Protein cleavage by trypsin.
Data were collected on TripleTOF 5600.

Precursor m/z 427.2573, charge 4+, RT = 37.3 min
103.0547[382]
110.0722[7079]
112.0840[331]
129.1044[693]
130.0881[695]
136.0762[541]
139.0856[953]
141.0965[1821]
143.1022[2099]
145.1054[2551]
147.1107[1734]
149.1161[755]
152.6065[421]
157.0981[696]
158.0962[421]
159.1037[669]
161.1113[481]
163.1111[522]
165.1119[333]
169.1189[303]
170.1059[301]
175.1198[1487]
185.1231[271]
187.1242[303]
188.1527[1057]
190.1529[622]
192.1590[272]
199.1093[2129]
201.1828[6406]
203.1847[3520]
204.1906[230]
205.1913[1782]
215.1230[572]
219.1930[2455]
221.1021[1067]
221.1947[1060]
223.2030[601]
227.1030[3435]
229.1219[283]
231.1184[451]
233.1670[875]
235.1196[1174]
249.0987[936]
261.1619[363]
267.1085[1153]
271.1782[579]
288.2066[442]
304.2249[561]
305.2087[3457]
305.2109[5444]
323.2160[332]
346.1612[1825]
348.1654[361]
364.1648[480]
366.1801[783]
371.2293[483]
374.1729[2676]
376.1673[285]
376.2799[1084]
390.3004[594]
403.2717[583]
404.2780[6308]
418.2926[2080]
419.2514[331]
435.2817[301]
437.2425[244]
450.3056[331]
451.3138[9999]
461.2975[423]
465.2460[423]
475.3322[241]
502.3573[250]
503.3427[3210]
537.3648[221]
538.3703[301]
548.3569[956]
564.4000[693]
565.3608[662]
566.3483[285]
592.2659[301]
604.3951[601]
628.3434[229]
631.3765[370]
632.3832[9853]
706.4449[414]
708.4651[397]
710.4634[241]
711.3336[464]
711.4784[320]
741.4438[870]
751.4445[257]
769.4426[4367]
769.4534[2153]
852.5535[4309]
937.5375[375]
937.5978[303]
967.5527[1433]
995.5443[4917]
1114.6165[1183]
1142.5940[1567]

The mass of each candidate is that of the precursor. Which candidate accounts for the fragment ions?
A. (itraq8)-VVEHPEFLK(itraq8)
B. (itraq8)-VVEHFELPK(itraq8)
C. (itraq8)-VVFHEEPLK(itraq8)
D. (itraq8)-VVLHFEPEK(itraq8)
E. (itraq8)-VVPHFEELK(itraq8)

Select A ((itraq8)-VVEHPEFLK(itraq8)). Matches among the b and y ions: 10 for A, 6 for B, 6 for C, 4 for D and 6 for E.

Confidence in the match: 0.99
Assigned peaks: 451.3138 [y1], 564.4000 [y2], 711.4784 [y3], 404.2780 [b1], 503.3427 [b2], 632.3832 [b3], 769.4534 [b4], 995.5443 [b6], 1142.5940 [b7], 628.3434 [b8++], 751.4445 [b4-H2O], 376.2799 [a1], 604.3951 [a3], 1114.6165 [a7], 110.0722 [imm. H], 305.2109 [intact tag]